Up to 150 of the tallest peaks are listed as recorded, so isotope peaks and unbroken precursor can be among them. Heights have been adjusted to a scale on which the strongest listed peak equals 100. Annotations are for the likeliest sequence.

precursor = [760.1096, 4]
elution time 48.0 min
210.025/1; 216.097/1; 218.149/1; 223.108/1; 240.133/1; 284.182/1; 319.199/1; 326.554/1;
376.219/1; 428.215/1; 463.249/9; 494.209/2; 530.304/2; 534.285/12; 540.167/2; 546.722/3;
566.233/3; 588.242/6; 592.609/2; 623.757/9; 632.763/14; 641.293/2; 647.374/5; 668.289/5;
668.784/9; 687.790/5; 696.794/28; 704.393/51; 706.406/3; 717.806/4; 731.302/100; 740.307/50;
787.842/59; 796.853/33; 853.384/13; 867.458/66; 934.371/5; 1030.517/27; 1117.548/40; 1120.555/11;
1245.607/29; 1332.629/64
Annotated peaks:
m/z 218.15: y2 +AK
m/z 319.20: y3 +T
m/z 376.22: y4 +G
m/z 463.25: y5 +S
m/z 534.29: y6 +A
m/z 647.37: y7 +L
m/z 704.39: y8 +G
m/z 867.46: y9 +Y
m/z 1030.52: y10 +Y
m/z 1117.55: y11 +S
m/z 1245.61: y13 +GA
m/z 1332.63: y14 +S
m/z 540.17: b5
m/z 934.37: b9
m/z 546.72: b11^2 +AS
m/z 632.76: b13^2 +TA
m/z 668.29: b14^2 +A
m/z 696.79: b15^2 +G
m/z 740.31: b16^2 +S
m/z 796.85: b17^2 +L
m/z 853.38: b18^2 +I
m/z 494.21: b10-H2O^2
m/z 588.24: b12-H2O^2
m/z 623.76: b13-H2O^2
m/z 687.79: b15-H2O^2
m/z 731.30: b16-H2O^2
m/z 787.84: b17-H2O^2
m/z 216.10: internal-AGS
Assignment: DDN(deam)GHGTHVASTAAGSLISGASYYGLASGTAK
Confidence in the match: 0.90
Next best: none close
Modified residues: deamidation on N3
Monoisotopic mass: 3036.4061 Da
Error: +1.1 ppm
Cleavages seen: 20 of 31
Measured neutral mass: 3036.409 Da
Order not shown by the fragments: D1-H5, G6-V9, A10-S11, T12-A13, G20-A21, A31-K32

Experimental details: Protease for the digest: trypsin. Data acquired on Q Exactive.